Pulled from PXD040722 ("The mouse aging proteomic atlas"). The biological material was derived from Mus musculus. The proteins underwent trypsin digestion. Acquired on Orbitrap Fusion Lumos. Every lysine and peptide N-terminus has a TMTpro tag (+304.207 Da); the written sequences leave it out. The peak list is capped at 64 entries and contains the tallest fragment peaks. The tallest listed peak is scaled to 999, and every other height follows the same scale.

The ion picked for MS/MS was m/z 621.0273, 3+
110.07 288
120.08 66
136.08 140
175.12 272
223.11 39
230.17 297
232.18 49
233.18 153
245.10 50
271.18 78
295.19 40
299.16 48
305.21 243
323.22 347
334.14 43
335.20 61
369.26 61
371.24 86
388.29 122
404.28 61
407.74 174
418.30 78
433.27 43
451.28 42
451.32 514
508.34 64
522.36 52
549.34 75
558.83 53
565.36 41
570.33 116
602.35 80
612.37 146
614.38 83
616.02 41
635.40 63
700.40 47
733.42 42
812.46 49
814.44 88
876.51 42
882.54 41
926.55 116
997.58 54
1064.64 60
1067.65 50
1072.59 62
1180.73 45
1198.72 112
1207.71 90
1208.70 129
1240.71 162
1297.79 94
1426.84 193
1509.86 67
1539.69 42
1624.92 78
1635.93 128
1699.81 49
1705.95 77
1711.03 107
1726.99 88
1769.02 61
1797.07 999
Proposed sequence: QRPLALNTVEM(+15.99)LR
Conf.: 0.90
Runners-up: none close
PTMs: oxidation on M11 | Calculated monoisotopic mass: 1860.0576 Da | Precursor mass error: +1.3 ppm | Matched intensity: 22% | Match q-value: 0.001 | Protein match: DNA topoisomerase 3-beta-1 (Top3b, Q9Z321) | Protein's organism: Mus musculus
Annotation: 175.12 -> y1, 271.18 -> y2-NH3, 295.19 -> b2^2+, 305.21 -> intact tag, 335.20 -> b3-NH3^2+, 371.24 -> y3-CH4SO, 433.27 -> b1, 549.34 -> b7^2+, 700.40 -> y6-CH4SO, 814.44 -> y7-CH4SO, 1198.72 -> b8, 1208.70 -> y11-CH4SO, 1297.79 -> b9, 1426.84 -> b10, 1509.86 -> b11-CH4SO